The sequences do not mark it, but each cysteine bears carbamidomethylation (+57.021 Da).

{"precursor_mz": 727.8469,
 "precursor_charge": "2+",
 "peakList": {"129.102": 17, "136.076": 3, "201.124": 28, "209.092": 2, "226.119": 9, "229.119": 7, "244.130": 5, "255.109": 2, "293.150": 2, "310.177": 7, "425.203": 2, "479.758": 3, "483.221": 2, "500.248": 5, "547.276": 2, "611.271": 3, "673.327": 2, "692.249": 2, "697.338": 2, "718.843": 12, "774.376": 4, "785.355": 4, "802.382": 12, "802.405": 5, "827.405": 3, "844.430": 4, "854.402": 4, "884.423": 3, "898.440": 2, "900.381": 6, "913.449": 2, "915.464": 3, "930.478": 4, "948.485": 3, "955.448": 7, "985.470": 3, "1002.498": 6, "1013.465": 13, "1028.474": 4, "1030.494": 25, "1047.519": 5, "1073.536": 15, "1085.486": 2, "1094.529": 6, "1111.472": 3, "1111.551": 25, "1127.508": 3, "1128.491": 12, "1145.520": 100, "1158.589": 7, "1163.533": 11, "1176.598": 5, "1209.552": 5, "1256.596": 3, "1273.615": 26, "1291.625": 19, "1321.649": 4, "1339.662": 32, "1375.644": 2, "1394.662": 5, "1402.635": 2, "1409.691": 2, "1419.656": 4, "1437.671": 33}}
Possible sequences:
- DLDRTSRGEDKY [very high, 99%]
PTMs: none; Elemental formula: C59H95N19O24; Theoretical neutral mass: 1453.6797 Da; Precursor mass error: -0.3 ppm; Cleavages seen: 9 of 11; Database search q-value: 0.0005; Measured neutral mass: 1453.679 Da; Order taken from the database: S6-R7, G8-E9
Fragment assignments: 310.177 [y2], 425.203 [y3], 611.271 [y5], 854.402 [y7], 955.448 [y8], 1111.551 [y9], 1339.662 [y11], 229.119 [b2], 500.248 [b4], 844.430 [b7], 1030.494 [b9], 1145.520 [b10], 1273.615 [b11], 293.150 [y2-NH3], 1094.529 [y9-NH3], 547.276 [y9-H2O^2], 1209.552 [y10-NH3], 1321.649 [y11-H2O], 483.221 [b4-NH3], 827.405 [b7-NH3], 884.423 [b8-NH3], 1013.465 [b9-NH3], 1127.508 [b10-H2O], 1128.491 [b10-NH3], 1256.596 [b11-NH3], 201.124 [a2], 1002.498 [a9], 718.843 [prec-H2O^2], 244.130 [internal DK], 136.076 [Imm-Y]

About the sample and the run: Taxon: Caenorhabditis elegans. Recorded for this sample: strain: syp-4::ha(ie29); gfp::cosa-1(meIs8); genotype: HA-tagged SYP-4, GFP-tagged COSA-1; material: meiotic nuclei from germline; time: young adult (48 hours after L1); medium: peptone-enriched nematode growth medium with E. coli OP50; treatment: bait: anti-HA antibody (SYP-4::HA); extract: anti-HA immunoprecipitation, in-gel digestion. The proteins underwent chymotrypsin digestion.